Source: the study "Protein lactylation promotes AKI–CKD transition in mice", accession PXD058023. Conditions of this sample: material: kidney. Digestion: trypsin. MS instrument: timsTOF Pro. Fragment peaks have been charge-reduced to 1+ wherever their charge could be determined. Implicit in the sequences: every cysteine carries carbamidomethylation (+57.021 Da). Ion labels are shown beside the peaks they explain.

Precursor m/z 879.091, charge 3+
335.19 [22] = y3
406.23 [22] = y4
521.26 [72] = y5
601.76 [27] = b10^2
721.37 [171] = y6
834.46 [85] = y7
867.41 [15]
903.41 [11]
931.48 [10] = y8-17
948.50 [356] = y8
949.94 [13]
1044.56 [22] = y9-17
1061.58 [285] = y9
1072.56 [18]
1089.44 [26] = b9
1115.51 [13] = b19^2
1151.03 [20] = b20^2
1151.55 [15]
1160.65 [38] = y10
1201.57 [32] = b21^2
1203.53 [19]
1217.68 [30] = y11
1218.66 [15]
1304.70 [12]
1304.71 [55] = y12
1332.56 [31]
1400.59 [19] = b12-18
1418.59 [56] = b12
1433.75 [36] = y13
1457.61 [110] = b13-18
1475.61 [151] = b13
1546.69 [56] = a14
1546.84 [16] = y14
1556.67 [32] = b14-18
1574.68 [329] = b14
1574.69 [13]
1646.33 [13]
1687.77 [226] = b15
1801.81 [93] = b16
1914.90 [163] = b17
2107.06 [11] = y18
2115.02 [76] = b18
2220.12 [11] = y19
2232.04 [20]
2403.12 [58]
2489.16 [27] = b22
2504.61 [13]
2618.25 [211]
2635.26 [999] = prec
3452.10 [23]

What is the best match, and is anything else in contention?
EGNDLYHEMIESGVINLK[Lactyl]DATSK (90%)

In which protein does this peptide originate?
ATP synthase F(1) complex catalytic subunit beta, mitochondrial (Atp5f1b, P56480), residues 242 to 264.

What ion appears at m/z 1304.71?
Ion: y12. m/z: 1304.71. Corresponds to the last 12 residues (SGVINLKDATSK), charge 1+.

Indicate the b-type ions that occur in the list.
b9, b10, b12, b13, b14, b15, b16, b17, b18, b19, b20, b21 and b22.